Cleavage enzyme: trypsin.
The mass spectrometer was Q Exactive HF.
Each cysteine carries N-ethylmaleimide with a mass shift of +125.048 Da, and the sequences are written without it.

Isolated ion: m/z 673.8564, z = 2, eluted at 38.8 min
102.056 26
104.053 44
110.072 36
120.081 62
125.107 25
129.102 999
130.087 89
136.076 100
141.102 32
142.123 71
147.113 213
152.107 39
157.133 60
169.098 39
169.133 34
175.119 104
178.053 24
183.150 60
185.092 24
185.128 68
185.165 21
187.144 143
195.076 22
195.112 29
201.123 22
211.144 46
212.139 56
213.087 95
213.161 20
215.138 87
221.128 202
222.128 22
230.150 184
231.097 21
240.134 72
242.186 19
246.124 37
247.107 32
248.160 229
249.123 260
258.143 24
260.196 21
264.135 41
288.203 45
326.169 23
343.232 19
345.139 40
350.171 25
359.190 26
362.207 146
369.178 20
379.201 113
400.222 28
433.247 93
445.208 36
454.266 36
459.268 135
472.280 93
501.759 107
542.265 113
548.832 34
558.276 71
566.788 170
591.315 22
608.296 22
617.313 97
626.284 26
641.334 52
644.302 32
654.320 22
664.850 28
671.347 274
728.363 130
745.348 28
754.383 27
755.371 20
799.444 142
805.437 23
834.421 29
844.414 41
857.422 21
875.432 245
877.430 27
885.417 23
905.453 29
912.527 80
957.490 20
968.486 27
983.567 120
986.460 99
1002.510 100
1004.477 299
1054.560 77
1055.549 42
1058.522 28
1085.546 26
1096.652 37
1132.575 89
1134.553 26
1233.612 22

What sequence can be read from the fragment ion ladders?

The precursor at m/z 673.8564, charge 2+, has a neutral mass of 1345.698 Da.

Starting from water plus a proton (19.018), the y series reads from the C-terminus:
y1 147.113: +128.095 = K
y2 248.160: +101.047 = T
y3 379.201: +131.041 = M
y4 542.265: +163.064 = Y
y5 641.334: +99.069 = V
y6 728.363: +87.029 = S
y7 875.432: +147.069 = F
y8 1004.477: +129.045 = E
y9 1132.575: +128.098 = K
y10 1233.612: +101.037 = T
From: last y ion; to: whole peptide (MH+); difference: 113.09 = L/I

Reading from the N-terminal end, the b series starts at a proton (1.007):
b2 215.138: +214.131 = a gap (could be L/I + T, in either order)
b3 343.232: +128.094 = K
b4 472.280: +129.048 = E
b? 805.437: +333.157 = a gap (could be F + W, in either order)

This spectrum was matched to LTKEFSVYMTK, which has a computed mass of 1345.695 Da. Note that the steps do not separate L from I.

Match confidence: 99%
What each peak is: 102.056 is imm(E) | 104.053 is imm(M) | 120.081 is imm(F) | 129.102 is y1-H2O+ | 130.087 is y1-NH3+ | 136.076 is imm(Y) | 147.113 is y1+ | 187.144 is a2+ | 215.138 is b2+ | 230.150 is y2-H2O+ | 248.160 is y2+ | 343.232 is b3+ | 350.171 is int. SVY | 359.190 is int. TKE | 379.201 is y3+ | 454.266 is b4-H2O+ | 472.280 is b4+ | 542.265 is y4+ | 558.276 is y9-NH3++ | 566.788 is y9++ | 617.313 is y10++ | 641.334 is y5+ | 664.850 is precursor-H2O++ | 728.363 is y6+ | 805.437 is b7+ | 857.422 is y7-H2O+ | 875.432 is y7+ | 986.460 is y8-H2O+ | 1004.477 is y8+ | 1132.575 is y9+ | 1233.612 is y10+